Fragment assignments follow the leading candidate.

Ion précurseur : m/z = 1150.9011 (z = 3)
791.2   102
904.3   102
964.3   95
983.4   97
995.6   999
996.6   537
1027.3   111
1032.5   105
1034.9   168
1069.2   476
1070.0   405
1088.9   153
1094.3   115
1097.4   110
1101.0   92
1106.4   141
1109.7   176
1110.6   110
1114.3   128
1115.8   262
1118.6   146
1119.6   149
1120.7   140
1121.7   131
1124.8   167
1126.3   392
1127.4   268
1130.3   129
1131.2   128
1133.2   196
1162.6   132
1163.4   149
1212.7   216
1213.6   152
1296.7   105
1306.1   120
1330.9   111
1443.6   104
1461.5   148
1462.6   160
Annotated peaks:
791.2: y6
904.3: y7 +L
1032.5: y8 +Q
995.6: y17(2+)
1069.2: y18(2+) +F
1119.6: y19(2+) +T
1163.4: y20(2+) +S
1212.7: y21(2+) +V
1027.3: b9
1126.3: b10 +V
1461.5: b13 +STF
1330.9: b24(2+)
1443.6: b13-H2O
1127.4: b10 13C
1462.6: b13 13C
ID: IWDVNVNSVVSTFPM[+15.9949]GSNVLDQQLGC[+57.0215]LWQK - probable, 90%
Modified residues: oxidation on M15 and carbamidomethylation on C26; Molecular formula: C153H236N40O47S2; Theoretical neutral mass: 3449.6748 Da; Mass error: +1.9 ppm; Backbone bonds with an ion: 8 of 29; Order taken from the database: I1-V9, P14-Q22, G25-K30

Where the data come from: Enzyme: trypsin. Fragmented using CID. Fragment tolerance: 0.5 m/z.